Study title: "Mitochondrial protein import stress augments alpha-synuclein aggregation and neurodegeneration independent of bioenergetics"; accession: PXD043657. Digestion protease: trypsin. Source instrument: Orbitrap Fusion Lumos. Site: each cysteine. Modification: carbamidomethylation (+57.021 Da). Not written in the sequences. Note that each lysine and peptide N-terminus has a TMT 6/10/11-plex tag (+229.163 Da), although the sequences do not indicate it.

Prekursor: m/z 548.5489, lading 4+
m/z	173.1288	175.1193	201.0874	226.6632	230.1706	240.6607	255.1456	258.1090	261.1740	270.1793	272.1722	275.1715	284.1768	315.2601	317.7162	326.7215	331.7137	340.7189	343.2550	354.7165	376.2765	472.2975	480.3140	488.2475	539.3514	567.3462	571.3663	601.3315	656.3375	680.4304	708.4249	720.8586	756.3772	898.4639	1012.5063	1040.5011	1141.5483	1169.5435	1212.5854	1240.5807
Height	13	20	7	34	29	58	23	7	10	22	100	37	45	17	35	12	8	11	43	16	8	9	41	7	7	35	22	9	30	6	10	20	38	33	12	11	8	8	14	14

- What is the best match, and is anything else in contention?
  1. IHSLAEGAERPAEISEPR (very high)

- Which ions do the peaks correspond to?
  175.1193 -> y(1)+ +R | 272.1722 -> y(2)+ +P | 488.2475 -> y(4)+ +SE | 601.3315 -> y(5)+ +I | 898.4639 -> y(8)+ +PAE | 656.3375 -> y(12)++ | 720.8586 -> y(13)++ +E | 756.3772 -> y(14)++ +A | 343.2550 -> b(1)+ +I | 480.3140 -> b(2)+ +H | 240.6607 -> b(2)++ | 567.3462 -> b(3)+ +S | 284.1768 -> b(3)++ | 680.4304 -> b(4)+ +L | 340.7189 -> b(4)++ | 255.1456 -> y(2)-NH3+ | 275.1715 -> b(3)-H2O++ | 331.7137 -> b(4)-H2O++ | 315.2601 -> a(1)+ | 539.3514 -> a(3)+ | 201.0874 -> internal AE | 258.1090 -> internal AEG | 230.1706 -> intact tag

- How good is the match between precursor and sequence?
  Against the calculated m/z of 548.5472, the error is +3.1 ppm.